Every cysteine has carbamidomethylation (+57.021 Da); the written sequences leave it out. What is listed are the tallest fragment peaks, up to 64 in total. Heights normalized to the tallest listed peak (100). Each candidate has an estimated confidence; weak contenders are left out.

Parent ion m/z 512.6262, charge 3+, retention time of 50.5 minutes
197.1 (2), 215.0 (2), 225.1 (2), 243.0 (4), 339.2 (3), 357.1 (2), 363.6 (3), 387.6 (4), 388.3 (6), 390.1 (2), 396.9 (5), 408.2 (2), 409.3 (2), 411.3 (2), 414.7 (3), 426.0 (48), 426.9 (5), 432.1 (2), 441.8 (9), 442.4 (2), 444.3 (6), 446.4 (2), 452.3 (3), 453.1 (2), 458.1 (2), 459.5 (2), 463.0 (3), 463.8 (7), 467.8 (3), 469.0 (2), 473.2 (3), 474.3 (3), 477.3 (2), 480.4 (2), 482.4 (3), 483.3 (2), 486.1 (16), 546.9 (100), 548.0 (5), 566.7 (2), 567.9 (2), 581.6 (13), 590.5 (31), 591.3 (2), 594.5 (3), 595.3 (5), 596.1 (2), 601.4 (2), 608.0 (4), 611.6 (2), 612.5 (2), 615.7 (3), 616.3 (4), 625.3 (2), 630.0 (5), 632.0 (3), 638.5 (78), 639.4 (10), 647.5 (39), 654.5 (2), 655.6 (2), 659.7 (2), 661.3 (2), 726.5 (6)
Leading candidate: (+27.99)-TINSPLRPNQVIR (possible, 50%); alternatively T(+27.99)INSPLRPNQVIR (possible, 40%)
Precursor neutral mass: 1534.857 Da
Peak identities (first sequence): 441.8 = y7++; 444.3 = b4; 546.9 = y9++; 581.6 = y10-H2O++; 590.5 = y10++; 638.5 = y11-H2O++; 647.5 = y11++; 654.5 = b6; 726.5 = y6

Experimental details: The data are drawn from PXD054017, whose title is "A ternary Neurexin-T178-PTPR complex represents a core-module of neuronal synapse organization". Species in the dataset: Mus musculus and Rattus norvegicus. Sample details: material: brain membrane fraction; treatment: affinity purification with anti-NRX3; method: Orbitrap Elite, CID top10. Proteins were cut into peptides with trypsin. The fragment scans are low resolution (about ±0.5 m/z).